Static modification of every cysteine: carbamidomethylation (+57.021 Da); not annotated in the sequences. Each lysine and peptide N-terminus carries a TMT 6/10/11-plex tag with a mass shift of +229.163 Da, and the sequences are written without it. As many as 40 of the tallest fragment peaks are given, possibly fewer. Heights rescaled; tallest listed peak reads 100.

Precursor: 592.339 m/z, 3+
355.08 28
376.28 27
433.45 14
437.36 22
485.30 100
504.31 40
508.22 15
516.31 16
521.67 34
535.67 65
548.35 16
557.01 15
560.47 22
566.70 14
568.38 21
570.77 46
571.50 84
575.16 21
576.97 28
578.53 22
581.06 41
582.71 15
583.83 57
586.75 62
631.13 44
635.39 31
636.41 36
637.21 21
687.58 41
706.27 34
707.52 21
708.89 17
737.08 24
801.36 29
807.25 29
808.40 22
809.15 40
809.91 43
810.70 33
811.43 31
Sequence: ARGQGSSPVAMQK (confident)
Calculated mass: 1773.9925 Da
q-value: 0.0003
Source protein: Vinculin (VCL, P18206)
Organism: Homo sapiens
Neutral mass: 1773.995 Da
Fragment assignments:
* 376.28 = y1
* 437.36 = b7^2
* 504.31 = y2
* 535.67 = b9^2
* 570.77 = b10^2
* 635.39 = y3
* 636.41 = b11^2
* 706.27 = y4

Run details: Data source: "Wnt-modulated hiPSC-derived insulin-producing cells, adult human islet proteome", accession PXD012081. Biological source: Homo sapiens. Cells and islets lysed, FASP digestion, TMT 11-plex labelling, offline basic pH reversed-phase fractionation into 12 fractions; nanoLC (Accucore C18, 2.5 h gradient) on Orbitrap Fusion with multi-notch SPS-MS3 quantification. Experimental condition: run type: fraction series; material: hiPSC-derived pancreatic endocrine cells and adult pancreatic islets (mixed in TMT pool); extract: basic pH reversed-phase peptide fraction. The digestion used trypsin. Mass spectrometer Orbitrap Fusion, fragmentation CID. Fragment m/z values are accurate only to about 0.5.